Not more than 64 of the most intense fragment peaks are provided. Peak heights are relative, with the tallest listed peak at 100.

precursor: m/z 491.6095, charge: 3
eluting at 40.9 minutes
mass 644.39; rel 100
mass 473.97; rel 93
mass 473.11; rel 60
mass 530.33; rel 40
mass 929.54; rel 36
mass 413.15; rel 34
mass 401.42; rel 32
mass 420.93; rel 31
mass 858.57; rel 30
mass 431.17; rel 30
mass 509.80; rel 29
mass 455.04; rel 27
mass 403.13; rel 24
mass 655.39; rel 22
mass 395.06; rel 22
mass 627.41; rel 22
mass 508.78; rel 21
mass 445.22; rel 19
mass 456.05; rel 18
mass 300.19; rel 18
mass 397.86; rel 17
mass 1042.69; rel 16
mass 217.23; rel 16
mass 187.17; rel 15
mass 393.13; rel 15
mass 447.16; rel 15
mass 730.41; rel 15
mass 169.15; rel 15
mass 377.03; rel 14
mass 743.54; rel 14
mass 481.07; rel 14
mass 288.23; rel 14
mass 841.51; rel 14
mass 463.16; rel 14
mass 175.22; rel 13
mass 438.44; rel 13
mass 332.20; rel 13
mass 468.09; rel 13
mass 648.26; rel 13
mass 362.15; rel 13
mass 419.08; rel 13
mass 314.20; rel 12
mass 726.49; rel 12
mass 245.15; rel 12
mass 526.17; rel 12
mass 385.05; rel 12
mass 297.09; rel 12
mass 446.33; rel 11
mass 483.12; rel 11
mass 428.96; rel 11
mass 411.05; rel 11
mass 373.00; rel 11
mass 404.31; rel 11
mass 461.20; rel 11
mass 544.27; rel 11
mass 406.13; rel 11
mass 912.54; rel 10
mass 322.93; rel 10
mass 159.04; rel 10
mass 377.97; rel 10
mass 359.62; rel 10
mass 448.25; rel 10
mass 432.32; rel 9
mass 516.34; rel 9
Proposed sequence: LMSVIADVNELIR
Conf.: 99%
Chemical formula: C64H113N17O20S | Precursor error: -0.1 ppm | Bond coverage: 11 of 12 | Residues whose order the peaks leave open: L1-M2
Annotated peaks:
mz,ion
175.22,y1
217.23,a2
245.15,b2
288.23,y2
314.20,b3-18
322.93,y5^2+
332.20,b3
401.42,y3
413.15,b4-18
420.93,y7-18^2+
431.17,b4
432.32,b4 isotope
530.33,y4
544.27,b5
627.41,y5-17
644.39,y5
730.41,b7
743.54,y6
858.57,y7
929.54,y8
1042.69,y9

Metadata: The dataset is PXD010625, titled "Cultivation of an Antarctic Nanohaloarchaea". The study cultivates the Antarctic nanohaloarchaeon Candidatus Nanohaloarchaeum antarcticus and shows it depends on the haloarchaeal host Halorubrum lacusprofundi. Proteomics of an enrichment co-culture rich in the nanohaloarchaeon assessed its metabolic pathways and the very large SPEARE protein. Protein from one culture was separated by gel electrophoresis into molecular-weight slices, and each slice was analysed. Experimental condition: run type: fraction series; organism: Candidatus Nanohaloarchaeum antarcticus with Halorubrum lacusprofundi (enrichment co-culture); material: cells (whole cell protein extract); extract: SDS-PAGE gel slice, in-gel trypsin digest; fraction: gel slice 95-175 kDa. Digestion protease: trypsin. The mass spectrometer used for acquisition was Orbitrap Fusion Lumos. Fragments were measured at unit resolution, so match them within 0.5 m/z.